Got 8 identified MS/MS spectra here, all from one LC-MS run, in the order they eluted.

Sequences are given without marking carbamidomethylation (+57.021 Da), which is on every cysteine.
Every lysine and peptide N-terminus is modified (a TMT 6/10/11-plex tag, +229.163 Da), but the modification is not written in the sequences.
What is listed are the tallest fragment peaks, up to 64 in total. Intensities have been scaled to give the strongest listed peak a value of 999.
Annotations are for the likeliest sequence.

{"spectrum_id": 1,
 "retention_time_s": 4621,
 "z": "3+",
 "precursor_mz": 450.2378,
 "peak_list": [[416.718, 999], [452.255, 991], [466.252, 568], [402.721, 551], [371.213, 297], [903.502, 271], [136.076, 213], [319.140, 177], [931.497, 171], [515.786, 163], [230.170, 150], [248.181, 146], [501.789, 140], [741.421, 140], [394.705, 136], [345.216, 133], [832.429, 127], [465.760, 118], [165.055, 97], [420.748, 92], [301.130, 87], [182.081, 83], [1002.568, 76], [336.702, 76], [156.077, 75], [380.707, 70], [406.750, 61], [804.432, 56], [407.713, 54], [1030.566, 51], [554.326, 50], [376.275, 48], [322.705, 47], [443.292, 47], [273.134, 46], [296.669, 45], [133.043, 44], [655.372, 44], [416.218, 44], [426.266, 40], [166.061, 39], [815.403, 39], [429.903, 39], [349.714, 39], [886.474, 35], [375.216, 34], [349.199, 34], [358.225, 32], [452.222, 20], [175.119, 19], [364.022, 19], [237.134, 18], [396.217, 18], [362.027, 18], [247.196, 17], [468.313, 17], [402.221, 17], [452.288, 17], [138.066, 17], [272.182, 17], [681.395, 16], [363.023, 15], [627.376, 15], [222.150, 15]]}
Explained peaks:
mz,ion
182.081,y1 +Y
319.140,y2 +H
443.292,b2 +RG
222.150,b2 2+
336.702,b4 2+ +QT
832.429,b5 +C
416.718,b5 2+
931.497,b6 +V
466.252,b6 2+
1030.566,b7 +V
515.786,b7 2+
301.130,y2-H2O
426.266,b2-NH3
554.326,b3-NH3
655.372,b4-NH3
815.403,b5-NH3
407.713,b5-H2O 2+
804.432,a5
903.502,a6
1002.568,a7
133.043,immonium C(cam)
136.076,immonium Y
230.170,whole tag
Peptide candidates:
1. RGQTCVVHY | 99%

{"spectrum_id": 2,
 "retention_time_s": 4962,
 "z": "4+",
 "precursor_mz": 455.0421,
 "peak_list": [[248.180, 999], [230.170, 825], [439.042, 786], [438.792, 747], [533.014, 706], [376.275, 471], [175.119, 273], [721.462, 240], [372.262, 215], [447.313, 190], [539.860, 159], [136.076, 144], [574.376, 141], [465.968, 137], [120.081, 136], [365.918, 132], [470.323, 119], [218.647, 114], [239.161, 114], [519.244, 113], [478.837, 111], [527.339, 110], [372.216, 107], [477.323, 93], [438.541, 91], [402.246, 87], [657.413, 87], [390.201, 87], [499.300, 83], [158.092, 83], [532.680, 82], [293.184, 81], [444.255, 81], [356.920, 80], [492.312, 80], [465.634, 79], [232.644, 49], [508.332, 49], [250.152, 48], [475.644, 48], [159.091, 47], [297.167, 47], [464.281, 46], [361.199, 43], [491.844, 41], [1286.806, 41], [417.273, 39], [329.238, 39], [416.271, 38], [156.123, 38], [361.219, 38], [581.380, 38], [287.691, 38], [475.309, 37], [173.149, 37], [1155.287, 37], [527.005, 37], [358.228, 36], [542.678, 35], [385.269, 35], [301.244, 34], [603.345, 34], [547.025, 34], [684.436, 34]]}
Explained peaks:
mz,ion
376.275,y1 +K
477.323,y2 +T
574.376,y3 +P
287.691,y3 2+
329.238,b1 +V
372.262,b3 2+ +KG
470.323,b5 2+ +PV
365.918,b6 3+ +R
657.413,y4-CH4SO
539.860,b6-NH3 2+
301.244,a1
438.792,p-CH4SO 4+
230.170,whole tag
439.042,p-CH4SO 4+ iso1
Peptide candidates:
1. VKGPVRM(ox)PTK via the M+1 peak | 95%

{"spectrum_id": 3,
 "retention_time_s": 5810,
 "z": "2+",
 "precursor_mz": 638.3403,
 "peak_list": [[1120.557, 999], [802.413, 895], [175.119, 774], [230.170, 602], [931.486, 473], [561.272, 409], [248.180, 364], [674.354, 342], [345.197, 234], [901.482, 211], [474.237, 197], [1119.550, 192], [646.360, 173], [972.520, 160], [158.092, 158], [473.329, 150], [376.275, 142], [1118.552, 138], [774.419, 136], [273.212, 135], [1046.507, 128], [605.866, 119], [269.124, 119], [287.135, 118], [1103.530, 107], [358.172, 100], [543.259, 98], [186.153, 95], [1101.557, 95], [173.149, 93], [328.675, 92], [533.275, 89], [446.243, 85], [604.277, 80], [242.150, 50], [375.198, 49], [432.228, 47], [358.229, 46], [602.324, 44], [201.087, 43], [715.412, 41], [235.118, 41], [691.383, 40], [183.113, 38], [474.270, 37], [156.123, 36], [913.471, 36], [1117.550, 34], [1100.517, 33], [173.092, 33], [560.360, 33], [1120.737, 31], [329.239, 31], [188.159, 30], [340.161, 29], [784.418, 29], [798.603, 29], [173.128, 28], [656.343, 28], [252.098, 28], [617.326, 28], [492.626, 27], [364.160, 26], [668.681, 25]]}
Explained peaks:
mz,ion
175.119,y1 +R
375.198,y3 +AE
474.270,y4 +V
602.324,y5 +Q
715.412,y6 +L
931.486,y8 +ES
345.197,b1 +D
474.237,b2 +E
561.272,b3 +S
674.354,b4 +L
802.413,b5 +Q
901.482,b6 +V
972.520,b7 +A
1101.557,b8 +E
158.092,y1-NH3
287.135,y2-NH3
358.172,y3-NH3
913.471,y8-H2O
543.259,b3-H2O
656.343,b4-H2O
446.243,a2
533.275,a3
646.360,a4
774.419,a5
173.092,int(AE-CO)
201.087,int(AE)
242.150,int(LQ)
230.170,whole tag
Peptide candidates:
1. DESLQVAER | 99%

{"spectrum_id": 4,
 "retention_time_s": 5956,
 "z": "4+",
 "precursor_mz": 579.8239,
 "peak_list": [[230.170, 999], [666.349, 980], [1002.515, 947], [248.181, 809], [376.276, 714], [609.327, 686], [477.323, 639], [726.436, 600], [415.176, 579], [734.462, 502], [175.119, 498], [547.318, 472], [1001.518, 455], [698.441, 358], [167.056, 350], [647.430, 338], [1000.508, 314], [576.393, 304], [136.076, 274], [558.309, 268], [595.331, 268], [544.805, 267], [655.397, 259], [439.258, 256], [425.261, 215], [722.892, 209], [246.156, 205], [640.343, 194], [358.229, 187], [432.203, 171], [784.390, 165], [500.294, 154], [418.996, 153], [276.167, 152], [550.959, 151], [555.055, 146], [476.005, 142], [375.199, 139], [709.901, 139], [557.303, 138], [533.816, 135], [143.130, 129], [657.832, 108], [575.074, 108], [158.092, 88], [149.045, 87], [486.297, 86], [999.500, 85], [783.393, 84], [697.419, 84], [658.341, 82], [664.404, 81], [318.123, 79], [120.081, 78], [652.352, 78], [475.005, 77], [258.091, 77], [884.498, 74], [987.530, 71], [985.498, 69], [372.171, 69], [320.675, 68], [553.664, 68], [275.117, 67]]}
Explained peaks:
mz,ion
376.276,y1 +K
477.323,y2 +T
576.393,y3 +V
647.430,y4 +A
734.462,y5 +S
439.258,b5 2+
544.805,b7 2+ +PN
609.327,b8 2+ +E
666.349,b9 2+ +N
722.892,b10 2+ +L
697.419,b4-NH3
657.832,b9-NH3 2+
575.074,p-H2O 4+
136.076,immonium Y
230.170,whole tag
Peptide candidates:
1. RLSQYPNENLHSAVTK via the M+1 peak | 85%

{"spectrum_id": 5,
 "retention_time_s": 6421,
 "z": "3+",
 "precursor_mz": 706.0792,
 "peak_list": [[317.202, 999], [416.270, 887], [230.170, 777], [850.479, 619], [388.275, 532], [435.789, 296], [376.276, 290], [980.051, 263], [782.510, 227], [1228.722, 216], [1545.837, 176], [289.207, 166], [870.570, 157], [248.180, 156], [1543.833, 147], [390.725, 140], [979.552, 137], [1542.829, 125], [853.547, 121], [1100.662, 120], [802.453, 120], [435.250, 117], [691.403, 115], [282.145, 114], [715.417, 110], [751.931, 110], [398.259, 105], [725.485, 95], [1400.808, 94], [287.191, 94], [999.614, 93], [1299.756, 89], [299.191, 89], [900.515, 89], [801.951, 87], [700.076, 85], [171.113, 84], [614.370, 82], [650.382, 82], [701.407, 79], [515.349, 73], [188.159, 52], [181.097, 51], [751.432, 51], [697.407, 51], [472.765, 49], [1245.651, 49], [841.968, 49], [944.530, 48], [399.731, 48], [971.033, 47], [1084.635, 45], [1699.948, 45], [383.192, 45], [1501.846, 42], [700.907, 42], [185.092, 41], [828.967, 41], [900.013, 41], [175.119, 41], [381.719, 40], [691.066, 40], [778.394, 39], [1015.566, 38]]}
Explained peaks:
mz,ion
376.276,y1 +K
870.570,y6
435.789,y6 2+
999.614,y7 +E
1100.662,y8 +T
1228.722,y10 +GA
1299.756,y11 +A
650.382,y11 2+
1400.808,y12 +T
700.907,y12 2+
1501.846,y13 +T
751.432,y13 2+
801.951,y14 2+ +T
1699.948,y15 +P
850.479,y15 2+
900.013,y16 2+ +V
317.202,b1 +S
416.270,b2 +V
614.370,b4 +PT
715.417,b5 +T
944.530,b8 +TAG
1015.566,b9 +A
1245.651,b11 +TE
515.349,y2-NH3
725.485,y4-NH3
782.510,y5-NH3
853.547,y6-NH3
841.968,y15-NH3 2+
398.259,b2-H2O
697.407,b5-H2O
289.207,a1
388.275,a2
230.170,whole tag
701.407,y12 2+ iso1
751.931,y13 2+ iso1
802.453,y14 2+ iso1
900.515,y16 2+ iso1
Peptide candidates:
1. SVPTTTAGATEAGPLRK via the M+1 peak | 99%

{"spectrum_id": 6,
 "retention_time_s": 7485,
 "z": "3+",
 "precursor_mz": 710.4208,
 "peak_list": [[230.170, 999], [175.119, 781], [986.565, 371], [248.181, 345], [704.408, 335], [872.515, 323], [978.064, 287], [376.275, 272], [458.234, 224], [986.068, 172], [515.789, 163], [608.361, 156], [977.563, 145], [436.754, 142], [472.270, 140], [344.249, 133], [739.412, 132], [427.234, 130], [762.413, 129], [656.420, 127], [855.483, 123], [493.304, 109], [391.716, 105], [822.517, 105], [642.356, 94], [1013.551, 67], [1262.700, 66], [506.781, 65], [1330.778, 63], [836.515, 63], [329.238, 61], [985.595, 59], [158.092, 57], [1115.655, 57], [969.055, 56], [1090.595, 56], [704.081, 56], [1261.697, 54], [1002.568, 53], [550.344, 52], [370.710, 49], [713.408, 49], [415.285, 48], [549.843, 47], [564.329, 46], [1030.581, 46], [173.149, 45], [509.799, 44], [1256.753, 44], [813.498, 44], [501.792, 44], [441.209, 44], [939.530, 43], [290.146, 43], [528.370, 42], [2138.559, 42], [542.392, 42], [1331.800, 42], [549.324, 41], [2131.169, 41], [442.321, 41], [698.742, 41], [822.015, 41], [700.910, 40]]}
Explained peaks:
mz,ion
175.119,y1 +R
290.146,y2 +D
458.234,y4 +PA
985.595,y7 +LGK
493.304,y7 2+
549.843,y8 2+ +I
872.515,b6
436.754,b6 2+
472.270,b7 2+ +A
1030.581,b8 +S
515.789,b8 2+
1256.753,b10 +IL
977.563,b15 2+
158.092,y1-NH3
441.209,y4-NH3
642.356,b3-NH3
713.408,b4-NH3
855.483,b6-NH3
1013.551,b8-NH3
506.781,b8-H2O 2+
969.055,b15-NH3 2+
1002.568,a8
704.081,p-H2O 3+
704.408,p-NH3 3+
415.285,int(GK)
528.370,int(LGK)
230.170,whole tag
550.344,y8 2+ iso1
978.064,b15 2+ iso1
Peptide candidates:
1. RLCAAAASILGKPADR via the M+1 peak | 99%

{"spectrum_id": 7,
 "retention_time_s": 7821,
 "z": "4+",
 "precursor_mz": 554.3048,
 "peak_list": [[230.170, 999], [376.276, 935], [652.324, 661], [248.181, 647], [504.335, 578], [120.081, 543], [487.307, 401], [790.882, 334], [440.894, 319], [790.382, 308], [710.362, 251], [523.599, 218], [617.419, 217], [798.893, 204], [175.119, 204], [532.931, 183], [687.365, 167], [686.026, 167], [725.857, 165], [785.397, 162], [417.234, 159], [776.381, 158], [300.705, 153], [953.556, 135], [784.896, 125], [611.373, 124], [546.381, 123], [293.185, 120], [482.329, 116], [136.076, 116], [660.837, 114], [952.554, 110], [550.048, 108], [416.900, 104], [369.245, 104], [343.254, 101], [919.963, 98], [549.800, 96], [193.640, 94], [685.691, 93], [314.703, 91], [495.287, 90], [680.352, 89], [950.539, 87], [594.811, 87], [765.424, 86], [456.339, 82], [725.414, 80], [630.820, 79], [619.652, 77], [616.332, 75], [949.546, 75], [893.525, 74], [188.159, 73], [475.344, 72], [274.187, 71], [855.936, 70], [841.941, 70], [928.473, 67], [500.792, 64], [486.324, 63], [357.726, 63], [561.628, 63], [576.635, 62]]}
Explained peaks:
mz,ion
376.276,y1 +K
504.335,y2 +Q
617.419,y3 +L
893.525,y5 +FE
193.640,b1 2+ +R
314.703,b3 2+ +LE
660.837,b8 2+
440.894,b8 3+
798.893,b10 2+ +FE
532.931,b10 3+
486.324,y2-H2O
487.307,y2-NH3
784.896,y10-NH3 2+
482.329,b2-NH3
611.373,b3-NH3
725.414,b4-NH3
594.811,b7-NH3 2+
652.324,b8-NH3 2+
725.857,b9-NH3 2+
790.382,b10-NH3 2+
549.800,p-NH3 4+
120.081,immonium F
230.170,whole tag
550.048,p-NH3 4+ iso1
785.397,y10-NH3 2+ iso1
790.882,b10-NH3 2+ iso1
Peptide candidates:
1. RLENFCRDFELQK via the M+1 peak | 99%

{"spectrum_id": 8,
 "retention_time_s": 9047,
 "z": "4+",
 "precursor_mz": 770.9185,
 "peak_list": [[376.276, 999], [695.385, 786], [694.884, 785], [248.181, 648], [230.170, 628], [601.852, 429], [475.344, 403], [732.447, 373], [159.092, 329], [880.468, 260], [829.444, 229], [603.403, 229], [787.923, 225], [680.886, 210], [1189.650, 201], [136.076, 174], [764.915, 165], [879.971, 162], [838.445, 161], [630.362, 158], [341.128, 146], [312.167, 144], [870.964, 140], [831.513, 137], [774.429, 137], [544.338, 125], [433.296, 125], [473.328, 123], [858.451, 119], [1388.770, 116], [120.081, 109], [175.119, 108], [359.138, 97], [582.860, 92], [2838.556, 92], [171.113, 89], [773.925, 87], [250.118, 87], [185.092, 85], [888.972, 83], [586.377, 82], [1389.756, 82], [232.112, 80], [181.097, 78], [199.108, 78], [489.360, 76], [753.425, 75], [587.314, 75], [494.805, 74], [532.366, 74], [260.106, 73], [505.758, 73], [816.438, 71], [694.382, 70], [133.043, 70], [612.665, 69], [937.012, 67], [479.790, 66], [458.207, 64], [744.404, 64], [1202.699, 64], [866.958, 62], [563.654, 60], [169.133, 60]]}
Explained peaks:
mz,ion
376.276,y1 +K
475.344,y2 +V
603.403,y3 +Q
732.447,y4 +E
831.513,y5 +V
1189.650,y8 +PTC
494.805,b4 2+
544.338,b5 2+ +V
1202.699,b6 +D
601.852,b6 2+
630.362,b7 2+ +G
1388.770,b8 +E
694.884,b8 2+
787.923,b9 2+ +W
838.445,b10 2+ +T
888.972,b11 2+ +T
586.377,y3-NH3
744.404,y11-NH3 2+
829.444,b10-H2O 2+
879.971,b11-H2O 2+
171.113,int(PT-CO)
181.097,int(PT-H2O)
199.108,int(PT)
232.112,int(CV-CO)
260.106,int(CV)
341.128,int(PTC-H2O)
359.138,int(PTC)
458.207,int(PTCV)
133.043,immonium C(cam)
159.092,immonium W
230.170,whole tag
695.385,b8 2+ iso1
880.468,b11-H2O 2+ iso1
Peptide candidates:
1. KIQCVDGEWTTLPTCVEQVK via the M+2 peak | 99%

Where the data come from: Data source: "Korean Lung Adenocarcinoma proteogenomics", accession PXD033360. The sample was taken from Homo sapiens. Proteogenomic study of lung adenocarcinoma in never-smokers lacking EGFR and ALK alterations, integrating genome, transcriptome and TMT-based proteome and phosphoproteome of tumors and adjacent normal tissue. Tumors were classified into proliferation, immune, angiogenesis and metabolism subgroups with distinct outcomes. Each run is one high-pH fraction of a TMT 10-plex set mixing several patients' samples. Digestion was done with trypsin. Precursors were fragmented using HCD; instrument: Q Exactive.